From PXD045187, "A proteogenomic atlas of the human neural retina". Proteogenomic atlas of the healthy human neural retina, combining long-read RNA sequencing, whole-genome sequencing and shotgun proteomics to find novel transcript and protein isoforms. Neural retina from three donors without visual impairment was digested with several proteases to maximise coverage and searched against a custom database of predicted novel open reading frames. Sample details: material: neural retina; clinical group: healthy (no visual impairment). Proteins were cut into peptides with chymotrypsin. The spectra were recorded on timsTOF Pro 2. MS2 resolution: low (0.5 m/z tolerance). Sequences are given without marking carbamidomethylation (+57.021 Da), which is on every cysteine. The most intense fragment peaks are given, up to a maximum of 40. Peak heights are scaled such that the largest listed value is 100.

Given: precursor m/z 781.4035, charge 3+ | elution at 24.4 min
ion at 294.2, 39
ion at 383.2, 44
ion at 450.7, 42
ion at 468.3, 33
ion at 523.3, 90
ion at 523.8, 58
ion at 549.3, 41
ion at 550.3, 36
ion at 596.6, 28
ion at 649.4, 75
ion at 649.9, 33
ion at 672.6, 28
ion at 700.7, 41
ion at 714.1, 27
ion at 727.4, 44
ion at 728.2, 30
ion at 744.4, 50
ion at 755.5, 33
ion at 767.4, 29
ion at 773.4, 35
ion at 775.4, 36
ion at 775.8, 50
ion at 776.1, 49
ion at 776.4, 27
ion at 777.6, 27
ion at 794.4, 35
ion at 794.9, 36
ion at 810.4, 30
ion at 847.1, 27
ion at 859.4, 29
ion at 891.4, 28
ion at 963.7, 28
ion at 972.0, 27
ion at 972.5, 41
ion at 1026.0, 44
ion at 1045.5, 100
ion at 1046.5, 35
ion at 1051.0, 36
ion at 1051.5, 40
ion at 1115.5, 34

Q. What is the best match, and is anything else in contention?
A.
* LEGTLLKPNMVTPGHACTQKF - near certain

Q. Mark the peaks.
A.
y_2	294.2
b_4-18 or y_10^3	383.2
y_4	523.3
b_10^2	549.3
b_12^2	649.4
b_7	755.5
parent-18^3	775.8
y_14^2	794.4
y_7	891.4
y_17^2	972.0
y_9	1045.5
y_9 13C	1046.5
y_19^2	1051.0
y_20^2	1115.5